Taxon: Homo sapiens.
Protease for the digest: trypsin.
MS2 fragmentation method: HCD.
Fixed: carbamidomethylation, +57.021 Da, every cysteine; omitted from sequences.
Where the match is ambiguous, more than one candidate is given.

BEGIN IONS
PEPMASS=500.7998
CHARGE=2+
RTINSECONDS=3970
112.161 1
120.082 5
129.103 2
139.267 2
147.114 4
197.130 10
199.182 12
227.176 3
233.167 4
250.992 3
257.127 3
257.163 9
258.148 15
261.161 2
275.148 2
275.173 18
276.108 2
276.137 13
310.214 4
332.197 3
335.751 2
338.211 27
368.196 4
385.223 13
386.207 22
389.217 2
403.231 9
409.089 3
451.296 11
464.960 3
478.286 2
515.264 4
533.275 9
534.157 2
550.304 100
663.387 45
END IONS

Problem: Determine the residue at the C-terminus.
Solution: Lysine, i.e. K.

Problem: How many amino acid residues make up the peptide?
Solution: It has 8 residues.

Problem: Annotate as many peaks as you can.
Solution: 120.082 (immonium F); 129.103 (y1-18); 147.114 (y1); 197.130 (a2); 199.182 (internal LL-28); 227.176 (internal LL); 233.167 (internal LF-28); 257.127 (internal QQ); 257.163 (y2-18); 258.148 (y2-17); 261.161 (internal LF); 275.173 (y2); 276.137 (internal FQ); 310.214 (a3); 332.197 (y5^2+); 338.211 (b3); 385.223 (y3-18); 386.207 (y3-17); 403.231 (y3); 451.296 (b4); 533.275 (y4-17); 550.304 (y4); 663.387 (y5)

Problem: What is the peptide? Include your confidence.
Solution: [Gln->pyro-Glu]-QLLLFQQK
Assignment confidence: 0.99

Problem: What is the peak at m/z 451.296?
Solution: m/z 451.296 is assigned as b4, that is, the first 4 residues (QLLL), charge 1+.

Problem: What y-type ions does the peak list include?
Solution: y1, y2, y3, y4 and y5.